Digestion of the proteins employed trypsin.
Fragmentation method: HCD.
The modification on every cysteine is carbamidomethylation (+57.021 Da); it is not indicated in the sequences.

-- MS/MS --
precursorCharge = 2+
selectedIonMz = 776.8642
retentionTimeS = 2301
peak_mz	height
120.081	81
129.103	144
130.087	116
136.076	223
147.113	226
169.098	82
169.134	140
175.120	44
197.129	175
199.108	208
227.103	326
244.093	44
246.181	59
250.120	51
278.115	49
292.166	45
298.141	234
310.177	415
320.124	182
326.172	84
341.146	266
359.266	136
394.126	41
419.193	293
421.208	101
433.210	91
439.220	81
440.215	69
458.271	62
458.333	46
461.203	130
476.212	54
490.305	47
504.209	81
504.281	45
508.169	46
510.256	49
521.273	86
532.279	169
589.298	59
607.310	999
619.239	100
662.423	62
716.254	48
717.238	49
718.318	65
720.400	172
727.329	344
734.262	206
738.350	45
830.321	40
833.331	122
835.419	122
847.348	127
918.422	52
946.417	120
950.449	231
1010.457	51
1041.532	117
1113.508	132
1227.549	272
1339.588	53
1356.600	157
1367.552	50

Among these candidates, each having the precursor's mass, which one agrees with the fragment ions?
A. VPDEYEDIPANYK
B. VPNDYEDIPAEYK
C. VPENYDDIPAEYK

Option C.

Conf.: near certain
Assigned peaks: 129.10 = y1-H2O, 130.09 = y1-NH3, 136.08 = immonium Y, 147.11 = y1, 169.10 = int. PA, 169.13 = a2, 197.13 = b2, 199.11 = int. PE-CO, 227.10 = int. PE, 244.09 = int. EN, 250.12 = int. NY-CO, 278.12 = int. NY, 292.17 = y2-H2O, 298.14 = int. PAE, 310.18 = y2, 326.17 = b3, 341.15 = int. PEN, 394.13 = int. YDD, 421.21 = y3-H2O, 439.22 = y3, 440.22 = b4, 461.20 = int. PAEY, 504.21 = int. PENY, 508.17 = int. NYDD, 510.26 = y4, 589.30 = y5-H2O, 607.31 = y5, 619.24 = int. PENYD, 720.40 = y6, 727.33 = y12^2, 734.26 = int. PENYDD, 833.33 = b7, 835.42 = y7, 918.42 = a8, 946.42 = b8, 950.45 = y8, 1113.51 = y9, 1227.55 = y10, 1356.60 = y11